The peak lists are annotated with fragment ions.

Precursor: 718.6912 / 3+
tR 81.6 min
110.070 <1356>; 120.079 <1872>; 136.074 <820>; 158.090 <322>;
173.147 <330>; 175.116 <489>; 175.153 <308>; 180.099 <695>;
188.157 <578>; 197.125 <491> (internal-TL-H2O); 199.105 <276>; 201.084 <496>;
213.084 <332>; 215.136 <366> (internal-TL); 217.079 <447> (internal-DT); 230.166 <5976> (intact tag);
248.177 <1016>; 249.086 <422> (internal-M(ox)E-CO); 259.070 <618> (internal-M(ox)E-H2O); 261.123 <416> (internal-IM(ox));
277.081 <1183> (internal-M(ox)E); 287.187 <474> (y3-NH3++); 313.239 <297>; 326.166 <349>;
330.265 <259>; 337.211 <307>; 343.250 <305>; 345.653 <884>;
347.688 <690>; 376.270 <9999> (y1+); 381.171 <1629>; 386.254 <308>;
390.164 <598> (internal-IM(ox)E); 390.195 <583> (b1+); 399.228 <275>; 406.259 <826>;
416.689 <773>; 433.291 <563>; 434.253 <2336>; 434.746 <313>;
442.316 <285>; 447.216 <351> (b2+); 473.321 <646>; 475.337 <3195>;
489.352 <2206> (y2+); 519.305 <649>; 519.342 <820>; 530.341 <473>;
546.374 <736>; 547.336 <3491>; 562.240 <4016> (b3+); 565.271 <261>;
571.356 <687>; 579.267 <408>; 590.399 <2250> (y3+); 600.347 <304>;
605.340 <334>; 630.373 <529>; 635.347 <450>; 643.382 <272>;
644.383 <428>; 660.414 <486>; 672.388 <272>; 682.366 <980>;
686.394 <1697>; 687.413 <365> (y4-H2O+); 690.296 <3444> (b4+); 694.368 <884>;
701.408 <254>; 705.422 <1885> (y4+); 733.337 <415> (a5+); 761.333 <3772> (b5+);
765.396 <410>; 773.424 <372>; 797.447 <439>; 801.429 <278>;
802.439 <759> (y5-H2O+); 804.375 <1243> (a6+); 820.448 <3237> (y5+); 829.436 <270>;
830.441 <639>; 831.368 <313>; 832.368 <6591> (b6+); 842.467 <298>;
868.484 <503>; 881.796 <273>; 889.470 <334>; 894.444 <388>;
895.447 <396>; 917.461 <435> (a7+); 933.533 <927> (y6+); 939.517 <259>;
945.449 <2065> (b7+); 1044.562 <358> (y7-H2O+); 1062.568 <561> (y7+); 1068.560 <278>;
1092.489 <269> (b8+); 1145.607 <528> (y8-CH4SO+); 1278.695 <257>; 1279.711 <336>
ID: (tmt)-C(cam)GN(deam)QAAIM(ox)ELDDTLK(tmt) 0.99
Modified residues: a TMT 6/10/11-plex tag on the N-terminus, carbamidomethylation on C1, deamidation on N3, oxidation on M8 and a TMT 6/10/11-plex tag on K15 | Molecular formula: C84[13C]8H154N20[15N]2O32S2 | Monoisotopic mass: 2153.0750 Da | Precursor error: -10.8 ppm | Backbone bonds with an ion: 14 of 14 | Stretches of unproven order: none

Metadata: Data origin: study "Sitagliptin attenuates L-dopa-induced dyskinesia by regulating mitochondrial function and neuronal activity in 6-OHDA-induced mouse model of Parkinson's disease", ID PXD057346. Derived from Mus musculus. Sample conditions: run type: fraction series; material: striatum; mixed conditions: vehicle + L-dopa and sitagliptin + L-dopa; fraction: fraction 01. The proteins had been digested by trypsin. Run on Orbitrap Exploris 240, fragmented with HCD.